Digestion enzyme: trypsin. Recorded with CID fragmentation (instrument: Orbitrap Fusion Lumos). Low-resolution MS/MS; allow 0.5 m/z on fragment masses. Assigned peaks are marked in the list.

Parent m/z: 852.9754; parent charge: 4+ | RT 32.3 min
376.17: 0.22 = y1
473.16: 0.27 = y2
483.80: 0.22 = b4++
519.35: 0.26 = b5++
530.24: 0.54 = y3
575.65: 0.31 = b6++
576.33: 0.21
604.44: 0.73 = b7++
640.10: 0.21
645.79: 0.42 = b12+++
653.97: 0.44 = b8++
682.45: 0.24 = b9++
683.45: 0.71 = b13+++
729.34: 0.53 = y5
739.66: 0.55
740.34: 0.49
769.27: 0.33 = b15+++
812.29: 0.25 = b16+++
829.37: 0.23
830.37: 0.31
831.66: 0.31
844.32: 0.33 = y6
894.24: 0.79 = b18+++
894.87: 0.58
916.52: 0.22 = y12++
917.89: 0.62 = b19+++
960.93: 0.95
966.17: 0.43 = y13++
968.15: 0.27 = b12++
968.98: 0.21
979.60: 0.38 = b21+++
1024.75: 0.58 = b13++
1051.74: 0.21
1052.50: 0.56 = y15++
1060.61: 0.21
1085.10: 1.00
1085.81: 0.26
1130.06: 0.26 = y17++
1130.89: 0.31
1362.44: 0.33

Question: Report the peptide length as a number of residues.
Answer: It has 23 residues.

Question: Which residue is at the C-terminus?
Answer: Lysine, symbol K.

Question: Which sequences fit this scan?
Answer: [TMT6plex]-YK[TMT6plex]SEALGVGDVK[TMT6plex]LPC[Carbamidomethyl]EMDAQGPK[TMT6plex]
How sure: 0.99
Other candidates: -

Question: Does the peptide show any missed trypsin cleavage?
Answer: 2, namely after K2 and K12.

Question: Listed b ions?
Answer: b4, b5, b6, b7, b8, b9, b12, b13, b15, b16, b18, b19 and b21.

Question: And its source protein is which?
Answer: Testin (TES, Q9UGI8), residues 182 to 204.

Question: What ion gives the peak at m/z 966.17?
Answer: Identity of m/z 966.17: y13++ - the last 13 residues (VKLPCEMDAQGPK), charge 2+.